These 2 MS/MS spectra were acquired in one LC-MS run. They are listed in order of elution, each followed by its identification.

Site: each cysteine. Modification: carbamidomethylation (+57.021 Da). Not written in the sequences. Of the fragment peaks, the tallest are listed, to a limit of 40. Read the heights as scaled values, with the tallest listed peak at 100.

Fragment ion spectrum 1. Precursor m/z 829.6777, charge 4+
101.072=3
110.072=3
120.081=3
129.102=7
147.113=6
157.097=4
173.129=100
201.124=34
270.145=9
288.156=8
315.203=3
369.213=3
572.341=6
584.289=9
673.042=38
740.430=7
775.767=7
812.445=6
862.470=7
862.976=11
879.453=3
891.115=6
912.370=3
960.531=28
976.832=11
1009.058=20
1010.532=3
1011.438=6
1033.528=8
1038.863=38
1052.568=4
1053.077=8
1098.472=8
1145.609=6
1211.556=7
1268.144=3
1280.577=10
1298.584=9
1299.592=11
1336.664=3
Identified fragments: 147.113: y1 +K; 572.341: y5; 740.430: y7 +PA; 862.470: y16^2; 960.531: y18^2 +PV; 1009.058: y19^2 +P; 673.042: y19^3; 1052.568: y20^2 +S; 1145.609: y22^2 +GE; 891.115: y25^3 +HDE; 976.832: y28^3 +SAV; 1038.863: y30^3 +SV; 201.124: b2 +TV; 288.156: b3 +S; 1211.556: b12; 1298.584: b13 +S; 1336.664: b26^2; 129.102: y1-H2O; 270.145: b3-H2O; 369.213: b4-H2O; 1280.577: b13-H2O; 173.129: a2; 101.072: imm Q; 110.072: imm H; 862.976: y16^2 M+1; 1053.077: y20^2 M+1; 1299.592: b13 M+1
ID: TVSVSAVHDEGESPPVTAQETTRPVPAPTNLK selected as M+1 - good
Modified residues: none
Order not shown by the fragments: T1-V2, S5-V7, H8-E10, G11-E12, P15-V16, T17-V25, P28-L31

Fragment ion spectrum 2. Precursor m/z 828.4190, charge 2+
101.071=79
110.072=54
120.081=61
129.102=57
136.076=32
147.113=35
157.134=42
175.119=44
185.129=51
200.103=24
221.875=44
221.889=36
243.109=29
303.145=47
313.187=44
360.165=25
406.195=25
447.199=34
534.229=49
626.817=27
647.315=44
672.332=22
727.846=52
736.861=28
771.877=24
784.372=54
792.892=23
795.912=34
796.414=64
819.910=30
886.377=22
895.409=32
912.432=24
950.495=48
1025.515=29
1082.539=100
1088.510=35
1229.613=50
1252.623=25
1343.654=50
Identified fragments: 303.145: y2 +HF; 360.165: y3 +G; 447.199: y4 +S; 534.229: y5 +S; 647.315: y6 +L; 784.372: y7 +H; 912.432: y8 +Q; 1025.515: y9 +L; 1082.539: y10 +G; 1229.613: y11 +F; 1343.654: y12 +N; 672.332: y12^2; 771.877: y14^2 +AQ; 185.129: b2 +IA; 313.187: b3 +Q; 895.409: y8-NH3; 727.846: y13-NH3^2; 157.134: a2; 819.910: prec-NH3^2; 200.103: int AQ; 243.109: int QN; 101.071: imm Q; 110.072: imm H; 120.081: imm F
ID: IAQNFGLQHLSSGHF - firm
Modified residues: none
Error: +1.1 ppm
Order not shown by the fragments: H14-F15

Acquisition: The sample derives from Homo sapiens. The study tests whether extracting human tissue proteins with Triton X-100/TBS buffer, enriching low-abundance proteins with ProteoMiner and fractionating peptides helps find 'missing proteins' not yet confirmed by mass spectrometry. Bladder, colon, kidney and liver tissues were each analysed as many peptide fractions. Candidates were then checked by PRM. The fragmentation method was HCD.